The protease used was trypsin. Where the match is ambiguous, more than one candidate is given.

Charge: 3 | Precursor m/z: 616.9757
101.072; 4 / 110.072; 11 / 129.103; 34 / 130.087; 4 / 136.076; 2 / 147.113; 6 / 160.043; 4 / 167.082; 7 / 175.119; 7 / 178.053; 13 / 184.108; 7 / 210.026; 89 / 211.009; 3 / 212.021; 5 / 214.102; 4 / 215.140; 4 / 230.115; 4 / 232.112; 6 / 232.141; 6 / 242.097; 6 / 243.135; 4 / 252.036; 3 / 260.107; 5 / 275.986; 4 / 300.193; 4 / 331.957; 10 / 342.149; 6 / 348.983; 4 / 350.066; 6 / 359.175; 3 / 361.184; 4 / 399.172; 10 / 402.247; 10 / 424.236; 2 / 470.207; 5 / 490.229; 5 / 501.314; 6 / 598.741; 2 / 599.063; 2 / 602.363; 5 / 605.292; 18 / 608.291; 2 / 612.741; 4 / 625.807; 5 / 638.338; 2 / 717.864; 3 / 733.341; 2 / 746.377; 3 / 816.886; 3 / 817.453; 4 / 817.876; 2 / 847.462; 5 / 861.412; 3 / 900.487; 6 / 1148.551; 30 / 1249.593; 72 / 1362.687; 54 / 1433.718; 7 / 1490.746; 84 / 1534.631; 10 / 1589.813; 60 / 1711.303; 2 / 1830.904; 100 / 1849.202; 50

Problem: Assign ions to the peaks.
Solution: y_1 +R at 175.119 | y_2 +G at 232.141 | y_3 +E at 361.184 | y_4 +E at 490.229 | y_7 +TKK at 847.462 | y_7(2+) at 424.236 | y_10 +GDE at 1148.551 | y_11 +T at 1249.593 | y_12 +I at 1362.687 | y_13 +A at 1433.718 | y_14 +G at 1490.746 | y_15 +V at 1589.813 | b_2 +QM at 260.107 | b_3 +V at 359.175 | b_2-H2O at 242.097 | b_3-NH3 at 342.149 | b_4-NH3 at 399.172 | b_5-NH3 at 470.207 | a_1 at 101.072 | a_2 at 232.112 | internal IT at 215.140

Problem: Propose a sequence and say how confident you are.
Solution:
1. QMVGAITGDETKKEEGR	99%

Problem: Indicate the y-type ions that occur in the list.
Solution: y1, y2, y3, y4, y7, y10, y11, y12, y13, y14 and y15.